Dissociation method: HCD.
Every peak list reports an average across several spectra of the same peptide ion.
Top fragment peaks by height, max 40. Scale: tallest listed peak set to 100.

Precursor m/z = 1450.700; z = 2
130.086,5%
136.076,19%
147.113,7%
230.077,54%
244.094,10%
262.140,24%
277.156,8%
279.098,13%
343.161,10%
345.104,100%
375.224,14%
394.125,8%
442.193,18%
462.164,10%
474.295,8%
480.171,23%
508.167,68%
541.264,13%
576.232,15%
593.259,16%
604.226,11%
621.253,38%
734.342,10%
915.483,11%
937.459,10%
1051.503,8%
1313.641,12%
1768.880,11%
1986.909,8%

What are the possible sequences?
NDDYLILDAVNNQVYVNPTNEVIDK plus a sodium ion in place of a proton (+21.982 Da), site not determined (prob. 0.99)

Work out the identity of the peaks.
y1-NH3 at 130.09, Imm-Y at 136.08, y1 at 147.11, b2 at 230.08, y2 at 262.14, int. YL at 277.16, int. DY at 279.10, b3 at 345.10, y3 at 375.22, int. DDY at 394.13, y4 at 474.30, a4 at 480.17, b4 at 508.17, a5 at 593.26, b5-NH3 at 604.23, b5 at 621.25, b6 at 734.34, y8 at 937.46, y9 at 1051.50, y11 at 1313.64

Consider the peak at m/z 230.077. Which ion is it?
The peak at m/z 230.077 belongs to b2, i.e. the first 2 residues (ND), charge 1+.

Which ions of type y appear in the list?
y1, y2, y3, y4, y8, y9 and y11.

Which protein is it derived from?
Phosphoenolpyruvate-protein phosphotransferase (ptsI, P08839), residues 214 to 238.

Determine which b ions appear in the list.
b2, b3, b4, b5 and b6.